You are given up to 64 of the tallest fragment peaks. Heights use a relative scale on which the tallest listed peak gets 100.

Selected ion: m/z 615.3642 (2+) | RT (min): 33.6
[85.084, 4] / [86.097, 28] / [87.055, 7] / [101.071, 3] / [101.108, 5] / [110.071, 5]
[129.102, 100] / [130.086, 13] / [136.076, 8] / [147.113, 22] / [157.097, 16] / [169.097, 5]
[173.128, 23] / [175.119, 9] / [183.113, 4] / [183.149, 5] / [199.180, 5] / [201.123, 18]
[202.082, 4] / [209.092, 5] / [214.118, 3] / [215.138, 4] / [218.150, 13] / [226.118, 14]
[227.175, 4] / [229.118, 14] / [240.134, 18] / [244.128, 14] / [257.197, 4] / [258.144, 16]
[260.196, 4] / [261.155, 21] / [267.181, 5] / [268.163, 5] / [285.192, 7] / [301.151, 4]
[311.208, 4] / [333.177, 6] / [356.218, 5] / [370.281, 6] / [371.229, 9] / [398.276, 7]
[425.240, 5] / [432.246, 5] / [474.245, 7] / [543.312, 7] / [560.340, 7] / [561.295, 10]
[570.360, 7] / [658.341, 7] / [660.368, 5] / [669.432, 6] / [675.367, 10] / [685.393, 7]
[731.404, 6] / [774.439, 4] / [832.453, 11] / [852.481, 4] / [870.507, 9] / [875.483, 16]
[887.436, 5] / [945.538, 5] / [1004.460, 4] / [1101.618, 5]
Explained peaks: 147.113 (y1 +K), 261.155 (y2 +N), 561.295 (y5 +SNV), 660.368 (y6 +V), 731.404 (y7 +A), 832.453 (y8 +T), 945.538 (y9 +L), 1101.618 (y11 +GV), 285.192 (b3 +KGV), 398.276 (b4 +L), 570.360 (b6 +TA), 669.432 (b7 +V), 870.507 (b9 +SN), 129.102 (y1-H2O), 130.086 (y1-NH3), 244.128 (y2-NH3), 169.097 (b2-NH3), 267.181 (b3-H2O), 268.163 (b3-NH3), 101.108 (a1), 257.197 (a3), 370.281 (a4), 301.151 (int VSN), 371.229 (int GVLT), 86.097 (Imm-L/I), 87.055 (Imm-N)
Assignment: KGVLTAVSNVNK (almost certain)
Mods: none
Calculated monoisotopic mass: 1228.7139 Da
Precursor error: -0.1 ppm
Observed mass: 1228.714 Da
Order not fixed by the main ion series: G2-V3, S8-N9
Probable second peptide in the scan: GVTVTVDKVDAK/2 at m/z 616.35, with 157.097 (b2), 218.150 (y2), 258.144 (b3), 333.177 (y3), 432.246 (y4), 560.340 (y5), 675.367 (y6), 774.439 (y7), 875.483 (y8)

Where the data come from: Taxonomy: Schistosoma mansoni. Experimental condition: material: male head; time: adult, 45 days after mouse infection; sex: male. Digestion enzyme: trypsin.